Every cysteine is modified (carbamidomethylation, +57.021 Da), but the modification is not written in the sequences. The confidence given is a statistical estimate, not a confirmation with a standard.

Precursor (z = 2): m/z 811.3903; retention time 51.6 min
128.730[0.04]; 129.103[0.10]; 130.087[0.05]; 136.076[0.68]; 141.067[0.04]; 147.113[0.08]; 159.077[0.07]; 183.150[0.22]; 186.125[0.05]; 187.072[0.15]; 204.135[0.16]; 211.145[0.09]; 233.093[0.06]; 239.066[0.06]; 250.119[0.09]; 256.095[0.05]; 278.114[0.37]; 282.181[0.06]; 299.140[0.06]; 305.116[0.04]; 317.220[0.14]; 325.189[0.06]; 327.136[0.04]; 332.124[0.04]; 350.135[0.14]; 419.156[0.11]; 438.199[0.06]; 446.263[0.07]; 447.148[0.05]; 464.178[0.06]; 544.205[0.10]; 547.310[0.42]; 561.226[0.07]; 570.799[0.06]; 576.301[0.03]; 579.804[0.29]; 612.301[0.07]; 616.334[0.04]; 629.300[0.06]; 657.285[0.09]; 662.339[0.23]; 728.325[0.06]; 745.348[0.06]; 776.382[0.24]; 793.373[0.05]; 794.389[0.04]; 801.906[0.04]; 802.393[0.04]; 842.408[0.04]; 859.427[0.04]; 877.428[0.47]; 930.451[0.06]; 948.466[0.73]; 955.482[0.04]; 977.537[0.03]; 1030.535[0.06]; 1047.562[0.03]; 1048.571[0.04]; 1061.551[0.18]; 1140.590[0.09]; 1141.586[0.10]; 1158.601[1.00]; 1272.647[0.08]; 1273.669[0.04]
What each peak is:
y1-H2O	129.103
y1-NH3	130.087
immonium Y	136.076
y1	147.113
a2	159.077
int PI-CO	183.150
y2-H2O	186.125
b2	187.072
y2	204.135
int PI	211.145
int YN-CO	250.119
int YN	278.114
int PIA	282.181
y3	317.220
int NPI	325.189
b3-H2O	332.124
b3	350.135
y4	446.263
b4-NH3	447.148
b4	464.178
b5-NH3	544.205
y5	547.310
b5	561.226
y11-H2O++	570.799
y11++	579.804
int PIATND	612.301
b6-NH3	657.285
y6	662.339
b7-NH3	728.325
b7	745.348
y7	776.382
p-H2O++	802.393
y8	877.428
y9-H2O	930.451
y9	948.466
y10	1061.551
y11-H2O	1140.590
y11-NH3	1141.586
y11	1158.601
y12	1272.647
Suggested sequence: GEYNPIATNDTELGK
P(correct): 99%
Competing matches: none
Mass error: +1.8 ppm
Share of listed intensity explained: 86%
Cleavages seen: 13 of 14
Source protein: OmpA family protein (PBR_0350, D8DY01)
Protein's organism: Segatella baroniae
Observed mass: 1620.766 Da

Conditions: The origin of the sample is Segatella baroniae B14. Prevotella bryantii B14 was grown anaerobically with or without monensin (ethanol vehicle control) and sampled over 72 h for label-free proteomics. The design compares monensin-treated and control cultures across time points, with triplicate cultures. Recorded for this sample: strain: B14; material: cells; medium: M2-B. Proteolysis was carried out with trypsin. Fragmentation by HCD; spectra measured on Q Exactive HF.